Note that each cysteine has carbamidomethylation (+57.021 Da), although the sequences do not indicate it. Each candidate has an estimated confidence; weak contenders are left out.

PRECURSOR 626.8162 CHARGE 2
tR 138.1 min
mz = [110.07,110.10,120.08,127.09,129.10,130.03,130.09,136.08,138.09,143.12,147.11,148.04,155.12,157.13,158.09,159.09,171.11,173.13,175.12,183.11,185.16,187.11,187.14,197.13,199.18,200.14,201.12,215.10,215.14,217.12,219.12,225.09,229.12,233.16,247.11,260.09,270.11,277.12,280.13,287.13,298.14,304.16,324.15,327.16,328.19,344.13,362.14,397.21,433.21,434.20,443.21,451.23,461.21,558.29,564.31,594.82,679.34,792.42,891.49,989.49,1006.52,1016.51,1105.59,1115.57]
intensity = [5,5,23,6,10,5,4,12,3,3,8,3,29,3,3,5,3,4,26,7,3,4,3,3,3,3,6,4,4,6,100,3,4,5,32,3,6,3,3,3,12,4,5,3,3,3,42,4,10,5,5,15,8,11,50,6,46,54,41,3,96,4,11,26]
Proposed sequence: M[+15.9949]VDVIDIFER (confidence 99%)
PTMs: oxidation on M1
Theoretical neutral mass: 1251.6169 Da
Matched intensity: 76%
Backbone bonds with an ion: 9 of 9
Neutral mass: 1251.618 Da
Order not shown by the fragments: none
Ions assigned: [(175.12, "y1"), (304.16, "y2"), (451.23, "y3"), (564.31, "y4"), (679.34, "y5"), (792.42, "y6"), (891.49, "y7"), (1006.52, "y8"), (1105.59, "y9"), (247.11, "b2"), (362.14, "b3"), (461.21, "b4"), (158.09, "y1-NH3"), (287.13, "y2-NH3"), (434.20, "y3-NH3"), (989.49, "y8-NH3"), (183.11, "b2-CH4SO"), (298.14, "b3-CH4SO"), (344.13, "b3-H2O"), (397.21, "b4-CH4SO"), (219.12, "a2"), (433.21, "a4"), (594.82, "p-CH4SO++"), (187.11, "int(VD-CO)"), (201.12, "int(ID-CO)"), (215.10, "int(VD)"), (229.12, "int(ID)"), (277.12, "int(FE)"), (328.19, "int(DVI)"), (443.21, "int(DVID)"), (120.08, "Imm-F")]

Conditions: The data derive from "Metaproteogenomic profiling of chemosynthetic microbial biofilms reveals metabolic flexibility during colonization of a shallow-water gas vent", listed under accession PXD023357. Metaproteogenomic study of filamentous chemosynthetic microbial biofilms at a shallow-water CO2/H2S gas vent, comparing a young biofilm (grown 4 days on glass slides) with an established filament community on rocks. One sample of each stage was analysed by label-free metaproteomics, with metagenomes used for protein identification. Recorded for this sample: organism: microbial mat metagenome (Epsilon- and Gammaproteobacteria); material: filamentous microbial biofilm; setting: shallow-water marine gas vent, about 3 m depth; extract: total protein, Laemmli buffer and urea, in-gel trypsin digest; method: label-free nanoLC-MS/MS, C18, Q Exactive HF, data-dependent acquisition. Proteins were cut into peptides with trypsin.